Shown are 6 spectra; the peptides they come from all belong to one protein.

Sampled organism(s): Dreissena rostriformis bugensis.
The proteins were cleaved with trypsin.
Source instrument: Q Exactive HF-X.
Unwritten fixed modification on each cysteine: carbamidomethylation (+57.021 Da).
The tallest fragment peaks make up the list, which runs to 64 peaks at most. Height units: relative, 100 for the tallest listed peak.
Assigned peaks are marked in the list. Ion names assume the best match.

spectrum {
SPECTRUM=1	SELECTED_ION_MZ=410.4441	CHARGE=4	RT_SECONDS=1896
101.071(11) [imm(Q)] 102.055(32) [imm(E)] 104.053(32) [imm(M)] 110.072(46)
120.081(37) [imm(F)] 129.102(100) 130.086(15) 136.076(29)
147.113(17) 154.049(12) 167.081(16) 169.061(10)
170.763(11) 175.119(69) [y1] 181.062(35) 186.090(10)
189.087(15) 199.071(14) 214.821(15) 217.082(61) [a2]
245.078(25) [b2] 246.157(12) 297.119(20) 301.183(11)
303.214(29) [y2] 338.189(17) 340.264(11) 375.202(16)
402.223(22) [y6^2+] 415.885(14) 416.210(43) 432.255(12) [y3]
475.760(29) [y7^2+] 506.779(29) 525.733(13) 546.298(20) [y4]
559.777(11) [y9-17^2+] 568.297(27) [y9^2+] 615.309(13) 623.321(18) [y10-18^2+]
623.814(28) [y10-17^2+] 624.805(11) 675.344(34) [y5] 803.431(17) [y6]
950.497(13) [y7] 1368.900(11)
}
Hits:
  DEMQGQFKENEKR (confidence 99%)

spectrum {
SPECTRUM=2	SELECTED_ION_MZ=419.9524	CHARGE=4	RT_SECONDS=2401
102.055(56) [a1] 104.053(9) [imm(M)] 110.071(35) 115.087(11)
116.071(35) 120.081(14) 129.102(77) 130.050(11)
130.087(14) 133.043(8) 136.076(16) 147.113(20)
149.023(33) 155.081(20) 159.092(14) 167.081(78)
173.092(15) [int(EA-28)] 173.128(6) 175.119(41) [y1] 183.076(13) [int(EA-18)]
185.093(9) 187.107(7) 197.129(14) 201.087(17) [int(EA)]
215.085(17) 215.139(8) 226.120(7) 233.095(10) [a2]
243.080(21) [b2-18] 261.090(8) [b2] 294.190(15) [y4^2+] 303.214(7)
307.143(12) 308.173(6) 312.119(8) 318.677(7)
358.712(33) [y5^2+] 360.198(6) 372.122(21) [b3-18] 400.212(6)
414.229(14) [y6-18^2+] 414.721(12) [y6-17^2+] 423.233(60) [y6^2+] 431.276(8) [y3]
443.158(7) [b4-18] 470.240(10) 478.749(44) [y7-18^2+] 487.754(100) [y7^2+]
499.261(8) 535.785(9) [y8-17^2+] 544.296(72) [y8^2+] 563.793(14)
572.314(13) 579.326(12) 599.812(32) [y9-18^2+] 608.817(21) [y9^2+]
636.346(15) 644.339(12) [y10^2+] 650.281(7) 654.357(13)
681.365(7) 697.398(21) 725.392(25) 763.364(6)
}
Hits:
  EMEAELEEERKQR (confidence 99%)

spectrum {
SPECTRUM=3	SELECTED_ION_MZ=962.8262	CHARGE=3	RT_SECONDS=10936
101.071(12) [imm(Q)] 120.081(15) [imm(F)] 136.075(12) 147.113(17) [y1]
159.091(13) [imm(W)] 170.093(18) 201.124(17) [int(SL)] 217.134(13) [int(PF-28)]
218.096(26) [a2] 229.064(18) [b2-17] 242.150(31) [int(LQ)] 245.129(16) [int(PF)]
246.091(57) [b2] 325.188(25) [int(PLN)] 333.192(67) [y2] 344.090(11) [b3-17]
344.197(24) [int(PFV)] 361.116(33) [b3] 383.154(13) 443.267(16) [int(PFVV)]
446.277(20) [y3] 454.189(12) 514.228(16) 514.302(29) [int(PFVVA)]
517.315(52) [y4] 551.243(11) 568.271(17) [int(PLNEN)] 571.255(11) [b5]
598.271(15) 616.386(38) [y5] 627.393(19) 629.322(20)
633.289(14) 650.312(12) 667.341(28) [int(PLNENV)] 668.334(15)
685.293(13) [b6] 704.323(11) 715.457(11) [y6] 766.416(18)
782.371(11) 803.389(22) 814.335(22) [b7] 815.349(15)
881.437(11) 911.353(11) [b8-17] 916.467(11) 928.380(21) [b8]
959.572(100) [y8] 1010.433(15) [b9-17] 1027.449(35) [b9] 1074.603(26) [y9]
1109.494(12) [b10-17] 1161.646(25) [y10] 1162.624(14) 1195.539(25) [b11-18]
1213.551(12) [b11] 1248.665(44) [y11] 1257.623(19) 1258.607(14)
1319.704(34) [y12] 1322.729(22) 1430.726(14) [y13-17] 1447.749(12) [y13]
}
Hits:
  NMDPLNENVVSLLQASSDPFVVAIWK (confidence 99%)

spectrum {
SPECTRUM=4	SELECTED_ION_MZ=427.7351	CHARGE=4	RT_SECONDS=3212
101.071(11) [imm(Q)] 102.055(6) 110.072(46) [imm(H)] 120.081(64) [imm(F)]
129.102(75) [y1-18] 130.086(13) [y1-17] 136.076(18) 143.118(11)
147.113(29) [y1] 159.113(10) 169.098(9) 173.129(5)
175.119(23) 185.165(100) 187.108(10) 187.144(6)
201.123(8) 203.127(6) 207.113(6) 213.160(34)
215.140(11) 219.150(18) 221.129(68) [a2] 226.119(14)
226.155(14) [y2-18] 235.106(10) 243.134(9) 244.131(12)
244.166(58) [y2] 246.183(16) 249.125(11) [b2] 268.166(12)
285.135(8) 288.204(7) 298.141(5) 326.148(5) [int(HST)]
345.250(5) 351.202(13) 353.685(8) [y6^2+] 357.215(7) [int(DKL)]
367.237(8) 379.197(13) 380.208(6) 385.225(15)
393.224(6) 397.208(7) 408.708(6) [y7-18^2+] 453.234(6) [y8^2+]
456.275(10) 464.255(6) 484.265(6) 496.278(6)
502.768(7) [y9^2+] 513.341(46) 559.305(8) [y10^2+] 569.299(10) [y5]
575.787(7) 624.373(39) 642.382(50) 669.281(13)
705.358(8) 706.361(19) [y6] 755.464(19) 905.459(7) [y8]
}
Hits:
  TFVDKLVAQHSTHPK (confidence 99%)

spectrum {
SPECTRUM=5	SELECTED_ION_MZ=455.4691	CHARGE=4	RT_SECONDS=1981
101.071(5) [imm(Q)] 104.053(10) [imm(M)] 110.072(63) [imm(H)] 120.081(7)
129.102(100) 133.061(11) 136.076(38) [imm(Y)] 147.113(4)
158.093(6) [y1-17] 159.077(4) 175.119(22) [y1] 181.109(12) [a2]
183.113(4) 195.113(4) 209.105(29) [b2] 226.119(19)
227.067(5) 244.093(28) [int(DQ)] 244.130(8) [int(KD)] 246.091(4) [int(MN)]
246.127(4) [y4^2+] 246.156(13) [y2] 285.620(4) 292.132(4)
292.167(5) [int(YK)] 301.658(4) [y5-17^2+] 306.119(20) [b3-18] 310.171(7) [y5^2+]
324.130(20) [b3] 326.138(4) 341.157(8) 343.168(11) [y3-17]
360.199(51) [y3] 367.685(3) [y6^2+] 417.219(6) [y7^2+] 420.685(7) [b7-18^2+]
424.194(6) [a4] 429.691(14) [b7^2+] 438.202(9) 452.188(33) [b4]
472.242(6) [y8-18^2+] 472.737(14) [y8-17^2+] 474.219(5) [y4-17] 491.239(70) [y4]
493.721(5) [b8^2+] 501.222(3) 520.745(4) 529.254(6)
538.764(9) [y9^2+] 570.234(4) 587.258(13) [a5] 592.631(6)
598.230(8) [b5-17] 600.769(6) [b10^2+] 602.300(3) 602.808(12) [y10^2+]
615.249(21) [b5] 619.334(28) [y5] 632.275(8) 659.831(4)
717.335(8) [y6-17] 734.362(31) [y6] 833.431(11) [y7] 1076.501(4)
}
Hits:
  HADQYKDQVDKMNAR (confidence 99%)

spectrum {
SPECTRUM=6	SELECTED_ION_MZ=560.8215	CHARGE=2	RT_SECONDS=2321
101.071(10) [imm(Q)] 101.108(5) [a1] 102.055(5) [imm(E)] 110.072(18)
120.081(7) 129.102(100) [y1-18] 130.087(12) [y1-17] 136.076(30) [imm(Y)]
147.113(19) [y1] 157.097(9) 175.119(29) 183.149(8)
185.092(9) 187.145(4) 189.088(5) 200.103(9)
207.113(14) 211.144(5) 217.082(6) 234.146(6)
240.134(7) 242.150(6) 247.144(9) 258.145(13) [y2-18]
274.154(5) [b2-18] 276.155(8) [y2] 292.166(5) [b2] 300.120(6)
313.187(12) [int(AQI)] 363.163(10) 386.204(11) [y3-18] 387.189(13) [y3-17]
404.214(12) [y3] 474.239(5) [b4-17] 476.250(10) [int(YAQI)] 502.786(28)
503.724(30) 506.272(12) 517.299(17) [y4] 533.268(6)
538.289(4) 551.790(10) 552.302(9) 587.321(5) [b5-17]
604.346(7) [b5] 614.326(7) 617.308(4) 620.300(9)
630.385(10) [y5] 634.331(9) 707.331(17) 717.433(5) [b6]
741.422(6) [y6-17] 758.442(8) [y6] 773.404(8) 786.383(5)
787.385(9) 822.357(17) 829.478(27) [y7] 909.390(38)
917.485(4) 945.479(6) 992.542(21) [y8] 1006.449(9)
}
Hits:
  KYAQIIQEK (confidence 99%)

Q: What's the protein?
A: Myosin motor domain-containing protein (DPMN_026642, A0A9D4RDQ0, Dreissena polymorpha).